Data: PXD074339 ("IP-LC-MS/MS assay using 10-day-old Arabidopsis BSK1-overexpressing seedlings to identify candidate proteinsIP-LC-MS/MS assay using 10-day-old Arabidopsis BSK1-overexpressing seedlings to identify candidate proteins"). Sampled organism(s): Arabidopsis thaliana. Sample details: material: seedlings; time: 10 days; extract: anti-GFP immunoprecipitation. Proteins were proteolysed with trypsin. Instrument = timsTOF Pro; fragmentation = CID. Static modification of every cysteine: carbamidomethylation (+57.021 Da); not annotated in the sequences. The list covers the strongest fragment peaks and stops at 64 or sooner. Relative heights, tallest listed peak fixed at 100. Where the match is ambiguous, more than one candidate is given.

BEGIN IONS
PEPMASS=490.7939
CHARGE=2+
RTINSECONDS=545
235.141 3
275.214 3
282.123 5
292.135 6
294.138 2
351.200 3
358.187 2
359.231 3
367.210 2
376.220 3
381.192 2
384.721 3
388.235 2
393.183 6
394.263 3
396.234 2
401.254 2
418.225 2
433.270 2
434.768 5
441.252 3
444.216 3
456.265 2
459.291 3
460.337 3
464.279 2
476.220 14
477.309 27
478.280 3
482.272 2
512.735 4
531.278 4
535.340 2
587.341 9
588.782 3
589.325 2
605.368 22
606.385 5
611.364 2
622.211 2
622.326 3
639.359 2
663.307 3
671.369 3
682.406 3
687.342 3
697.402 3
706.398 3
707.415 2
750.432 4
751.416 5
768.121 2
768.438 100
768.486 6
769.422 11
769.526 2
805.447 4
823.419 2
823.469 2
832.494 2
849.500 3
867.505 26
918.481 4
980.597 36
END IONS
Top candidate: LVYQTTKK
Assignment confidence: 98%
Lower-ranked matches: none
PTMs: none; Bonds covered: 5 of 7; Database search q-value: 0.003; Measured neutral mass: 979.573 Da
Fragment matches:
m/z 275.21: y2
m/z 292.14: int(YQ)
m/z 359.23: y3-NH3
m/z 384.72: y6^2
m/z 393.18: int(YQT)
m/z 477.31: y4
m/z 605.37: y5
m/z 750.43: y6-H2O
m/z 751.42: y6-NH3
m/z 768.44: y6
m/z 849.50: y7-H2O
m/z 867.51: y7